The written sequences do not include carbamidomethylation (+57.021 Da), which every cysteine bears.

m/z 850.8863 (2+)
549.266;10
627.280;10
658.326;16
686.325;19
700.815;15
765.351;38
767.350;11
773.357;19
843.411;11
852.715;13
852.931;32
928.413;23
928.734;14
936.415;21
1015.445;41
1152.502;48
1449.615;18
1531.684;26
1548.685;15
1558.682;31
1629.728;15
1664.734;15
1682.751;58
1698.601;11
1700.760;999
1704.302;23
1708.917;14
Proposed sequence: AAGTFTHSYPFCWR [99%]
Formula: C79H105N21O20S
Precursor mass error: +0.9 ppm
Share of listed intensity explained: 83%
Organism: Mus musculus
Neutral mass: 1699.758 Da
Specificity: one end was not made by the enzyme
Residues whose order the peaks leave open: G3-T4, P10-R14
Peak identities: b6 = 549.266; y9++ = 627.280; a7 = 658.326; b7 = 686.325; y10++ = 700.815; y5 = 765.351; b8 = 773.357; y6 = 928.413; b9 = 936.415; y7 = 1015.445; y8 = 1152.502; y12 = 1558.682; y13 = 1629.728; p = 1700.760

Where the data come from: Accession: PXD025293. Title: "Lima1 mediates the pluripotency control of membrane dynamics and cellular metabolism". Taxonomy: Mus musculus. Recorded for this sample: treatment: proximity-dependent biotinylation of Lima1 interactors; extract: anti-biotin antibody enrichment of biotinylated peptides. Proteins were subjected to digestion with trypsin. The spectra were recorded on timsTOF Pro. Processing: isotope clusters collapsed and converted to charge 1; other peaks left as measured.